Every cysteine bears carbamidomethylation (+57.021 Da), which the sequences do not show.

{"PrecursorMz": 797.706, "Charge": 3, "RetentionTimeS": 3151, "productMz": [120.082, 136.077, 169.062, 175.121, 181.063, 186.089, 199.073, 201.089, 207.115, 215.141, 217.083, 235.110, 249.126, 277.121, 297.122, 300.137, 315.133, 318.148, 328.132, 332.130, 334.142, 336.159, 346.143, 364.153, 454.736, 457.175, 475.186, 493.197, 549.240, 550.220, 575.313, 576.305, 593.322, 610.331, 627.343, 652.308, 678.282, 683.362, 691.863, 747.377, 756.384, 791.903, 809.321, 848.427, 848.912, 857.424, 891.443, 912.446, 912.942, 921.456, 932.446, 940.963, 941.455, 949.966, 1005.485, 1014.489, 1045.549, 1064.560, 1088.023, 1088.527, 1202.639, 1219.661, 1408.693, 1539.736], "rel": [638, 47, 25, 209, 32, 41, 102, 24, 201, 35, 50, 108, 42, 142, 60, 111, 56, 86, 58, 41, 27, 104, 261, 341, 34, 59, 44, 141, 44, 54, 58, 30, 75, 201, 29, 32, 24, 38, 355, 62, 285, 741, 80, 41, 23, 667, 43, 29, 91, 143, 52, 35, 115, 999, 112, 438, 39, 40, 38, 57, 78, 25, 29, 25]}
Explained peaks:
Imm-F: 120.08
Imm-Y: 136.08
y1: 175.12
internal GQ: 186.09
b2-H2O: 199.07
internal AE: 201.09
internal SF-CO: 207.12
internal TI: 215.14
b2: 217.08
internal SF: 235.11
internal FE-CO: 249.13
internal FE: 277.12
internal EGQ-H2O: 297.12
internal EGQ: 315.13
internal MAE: 332.13
internal FEG: 334.14
a3: 336.16
b3-H2O: 346.14
b3: 364.15
y7++: 454.74
b4-H2O: 475.19
b4: 493.20
b5: 550.22
y4-H2O: 575.31
y4: 593.32
y10++: 610.33
internal PTISID: 627.34
b6: 678.28
y11++: 691.86
y12-H2O++: 747.38
y12++: 756.38
y13++: 791.90
b7: 809.32
y14-H2O++: 848.43
y14-NH3++: 848.91
y14++: 857.42
y7-NH3: 891.44
y15-H2O++: 912.45
y15-NH3++: 912.94
y15++: 921.46
y16-H2O++: 940.96
y16-NH3++: 941.46
y16++: 949.97
y17-H2O++: 1005.49
y17++: 1014.49
y18++: 1088.02
y18++ isotope: 1088.53
y10-NH3: 1202.64
y10: 1219.66
Candidate peptides:
  [Acetyl]-SSFEGQMAEYPTISIDRFDR 99%
Modifications: acetylation on the N-terminus; Calculated mass: 2390.0849 Da; Share of listed intensity explained: 92%; Bonds covered: 12 of 19; Protein: Protein artemis (DCLRE1C, Q96SD1); Position in protein: 2-21; Species: Homo sapiens

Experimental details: The sample was taken from Homo sapiens. The proteins had been digested by trypsin. Method used for fragmentation: HCD.